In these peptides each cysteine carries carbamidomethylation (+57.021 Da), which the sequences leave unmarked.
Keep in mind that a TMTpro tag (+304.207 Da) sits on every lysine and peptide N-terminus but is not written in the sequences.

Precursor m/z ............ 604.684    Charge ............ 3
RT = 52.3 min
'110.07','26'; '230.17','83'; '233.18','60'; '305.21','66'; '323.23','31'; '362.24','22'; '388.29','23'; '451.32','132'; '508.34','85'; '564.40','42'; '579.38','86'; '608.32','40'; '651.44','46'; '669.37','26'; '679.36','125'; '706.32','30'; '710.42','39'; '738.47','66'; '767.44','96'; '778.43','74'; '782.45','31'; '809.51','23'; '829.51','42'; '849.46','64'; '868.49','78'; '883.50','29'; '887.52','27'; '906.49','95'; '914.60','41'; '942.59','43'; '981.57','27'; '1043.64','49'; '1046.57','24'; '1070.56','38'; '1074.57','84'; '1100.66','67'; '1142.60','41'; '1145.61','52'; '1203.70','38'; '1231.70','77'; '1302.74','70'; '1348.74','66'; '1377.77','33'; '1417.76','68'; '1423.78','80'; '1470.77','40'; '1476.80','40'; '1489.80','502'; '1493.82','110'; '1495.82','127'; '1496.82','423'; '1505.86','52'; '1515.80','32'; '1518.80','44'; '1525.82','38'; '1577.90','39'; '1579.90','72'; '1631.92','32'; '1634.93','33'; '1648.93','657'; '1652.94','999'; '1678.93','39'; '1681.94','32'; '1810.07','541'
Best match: STDAVAGPASSLK, 90%
Monoisotopic mass: 1811.0286 Da
Matched intensity: 14%
Bond coverage: 10 of 12
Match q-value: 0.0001
Fragment assignments:
- 451.32: y1 +K
- 564.40: y2 +L
- 651.44: y3 +S
- 738.47: y4 +S
- 809.51: y5 +A
- 608.32: b3 +STD
- 679.36: b4 +A
- 778.43: b5 +V
- 849.46: b6 +A
- 906.49: b7 +G
- 1074.57: b9 +PA
- 305.21: whole tag

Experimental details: Origin (species): Rattus norvegicus. Recorded for this sample: material: hippocampus; time: aged (70 weeks old at start); tmt mix: ethanol gavage and water gavage rats; fraction: 3. Protein cleavage by trypsin. Analysis was carried out on Q Exactive HF.